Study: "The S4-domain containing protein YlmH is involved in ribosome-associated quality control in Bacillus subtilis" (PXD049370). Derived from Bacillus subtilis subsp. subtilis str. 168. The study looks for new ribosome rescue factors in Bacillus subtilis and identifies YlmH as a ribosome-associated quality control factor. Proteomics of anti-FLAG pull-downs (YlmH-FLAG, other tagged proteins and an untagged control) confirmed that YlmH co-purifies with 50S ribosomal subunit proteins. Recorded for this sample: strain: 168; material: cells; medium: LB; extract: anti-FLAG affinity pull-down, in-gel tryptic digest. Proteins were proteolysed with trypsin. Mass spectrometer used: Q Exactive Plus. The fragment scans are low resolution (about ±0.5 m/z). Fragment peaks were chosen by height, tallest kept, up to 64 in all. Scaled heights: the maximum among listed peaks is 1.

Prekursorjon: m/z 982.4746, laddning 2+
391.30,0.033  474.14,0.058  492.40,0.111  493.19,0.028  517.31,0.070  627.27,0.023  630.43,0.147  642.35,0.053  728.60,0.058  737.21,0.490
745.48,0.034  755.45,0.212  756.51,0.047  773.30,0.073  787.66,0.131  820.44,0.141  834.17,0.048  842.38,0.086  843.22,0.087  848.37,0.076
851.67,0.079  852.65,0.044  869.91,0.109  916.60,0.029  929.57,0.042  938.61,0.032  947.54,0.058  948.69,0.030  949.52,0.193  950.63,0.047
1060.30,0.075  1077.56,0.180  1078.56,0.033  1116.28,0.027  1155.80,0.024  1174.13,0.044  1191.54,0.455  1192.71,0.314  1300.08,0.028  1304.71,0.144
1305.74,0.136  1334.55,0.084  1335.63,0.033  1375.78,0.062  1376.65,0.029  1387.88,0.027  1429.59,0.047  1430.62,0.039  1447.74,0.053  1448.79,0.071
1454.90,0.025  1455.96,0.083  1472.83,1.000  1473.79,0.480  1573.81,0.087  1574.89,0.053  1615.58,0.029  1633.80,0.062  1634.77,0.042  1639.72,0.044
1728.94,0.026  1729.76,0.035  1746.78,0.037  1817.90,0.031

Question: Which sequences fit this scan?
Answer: FDQTPALNQTCDIGEIAK 99%

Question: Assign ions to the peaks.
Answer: 1472.83 = y14 | 737.21 = y14^2+ | 1473.79 = y14 iso1 | 1191.54 = y11 | 1192.71 = y11 iso1 | 755.45 = b7-H2O | 949.52 = y9 | 1077.56 = y10 | 630.43 = y6 | 1304.71 = y12 | 1305.74 = y12 iso1 | 787.66 = y15^2+ | 492.40 = b4 | 1573.81 = y15 | 842.38 = y16-H2O^2+ | 1334.55 = b12 | 851.67 = y16^2+ | 848.37 = y8 | 773.30 = b7 | 517.31 = y5 | 1375.78 = y13 | 1633.80 = b15 | 474.14 = b4-H2O | 1574.89 = y15 iso1 | 1447.74 = b13 | 642.35 = b6-H2O | 950.63 = y9 iso1 | 1429.59 = b13-H2O | 1634.77 = b15 iso1 | 1746.78 = b16 | 1729.76 = b16-NH3 | 1078.56 = y10 iso1 | 1335.63 = b12 iso1 | 391.30 = b3 | 1817.90 = b17 | 1376.65 = y13 iso1 | 1728.94 = b16-H2O | 1454.90 = y14-H2O